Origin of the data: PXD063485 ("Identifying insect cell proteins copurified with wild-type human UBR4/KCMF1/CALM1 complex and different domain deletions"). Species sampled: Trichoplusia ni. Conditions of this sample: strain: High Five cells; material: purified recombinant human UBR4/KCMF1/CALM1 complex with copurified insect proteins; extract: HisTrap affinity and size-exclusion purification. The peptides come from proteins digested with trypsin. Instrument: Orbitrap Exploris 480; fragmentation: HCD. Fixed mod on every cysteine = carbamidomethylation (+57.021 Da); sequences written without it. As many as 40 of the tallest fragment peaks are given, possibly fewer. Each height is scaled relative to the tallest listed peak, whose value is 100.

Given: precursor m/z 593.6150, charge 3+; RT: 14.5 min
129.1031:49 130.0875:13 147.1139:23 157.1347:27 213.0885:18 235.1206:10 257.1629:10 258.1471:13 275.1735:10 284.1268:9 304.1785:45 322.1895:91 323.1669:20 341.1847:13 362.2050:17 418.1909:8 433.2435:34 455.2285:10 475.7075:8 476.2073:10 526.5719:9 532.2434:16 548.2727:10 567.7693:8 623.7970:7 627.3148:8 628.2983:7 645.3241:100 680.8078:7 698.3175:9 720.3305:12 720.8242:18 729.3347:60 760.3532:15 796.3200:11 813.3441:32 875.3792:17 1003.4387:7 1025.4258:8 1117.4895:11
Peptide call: ALHPDKNQDDPDASQK
P(correct): 99%
Lower-ranked matches: -
Formula: C73H115N23O29
Monoisotopic mass: 1777.8231 Da
Error: +0.0 ppm
Share of listed intensity explained: 88%
Cleavages seen: 13 of 15
Measured neutral mass: 1777.823 Da
What each peak is:
645.3241: y6+
322.1895: b3+
729.3347: y13++
129.1031: y1-H2O+
304.1785: b3-H2O+
433.2435: y4+
157.1347: a2+
147.1139: y1+
323.1669: y6++
720.8242: y13-NH3++
213.0885: int. PD
362.2050: y3+
875.3792: y8+
532.2434: y14+++
760.3532: y7+
258.1471: y2-NH3+
341.1847: int. PDK
130.0875: y1-NH3+
720.3305: y13-H2O++
1117.4895: y10+
275.1735: y2+
257.1629: y2-H2O+
455.2285: int. PDKN
235.1206: int. HP
548.2727: y5+
698.3175: int. PDKNQD
284.1268: int. PDA
627.3148: y6-H2O+
567.7693: b10++
1003.4387: y9+
628.2983: y6-NH3+
680.8078: y12++